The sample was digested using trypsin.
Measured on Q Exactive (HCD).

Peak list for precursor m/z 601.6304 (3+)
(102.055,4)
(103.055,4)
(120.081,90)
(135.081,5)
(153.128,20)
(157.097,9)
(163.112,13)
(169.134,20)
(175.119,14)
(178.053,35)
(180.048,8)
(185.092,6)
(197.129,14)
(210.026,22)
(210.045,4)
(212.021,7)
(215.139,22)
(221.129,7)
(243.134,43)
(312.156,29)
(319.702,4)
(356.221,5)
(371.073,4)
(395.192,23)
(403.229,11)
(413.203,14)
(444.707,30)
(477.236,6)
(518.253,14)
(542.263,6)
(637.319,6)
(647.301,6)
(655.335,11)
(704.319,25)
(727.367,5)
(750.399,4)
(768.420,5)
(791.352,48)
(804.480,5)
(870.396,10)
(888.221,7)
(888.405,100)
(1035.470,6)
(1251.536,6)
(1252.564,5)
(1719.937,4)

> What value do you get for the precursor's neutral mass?
1801.869 Da = 3 × (m/z − 1.00728).

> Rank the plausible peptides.
1. LEIPVDTFPSGEDVER | 0.99

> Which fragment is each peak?
175.119  y(1) +R
403.229  y(3) +VE
518.253  y(4) +D
647.301  y(5) +E
704.319  y(6) +G
791.352  y(7) +S
888.405  y(8) +P
444.707  y(8)++
1035.470  y(9) +F
1251.536  y(11) +DT
243.134  b(2) +LE
356.221  b(3) +I
768.420  b(7)
870.396  y(8)-H2O
750.399  b(7)-H2O
215.139  a(2)
157.097  int(PS-CO)
169.134  int(PV-CO)
185.092  int(PS)
197.129  int(PV)
312.156  int(PVD)
413.203  int(PVDT)
102.055  imm E
120.081  imm F

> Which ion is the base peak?
m/z 888.405 is due to y(8), that is, the last 8 residues (PSGEDVER), charge 1+.

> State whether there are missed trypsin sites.
No.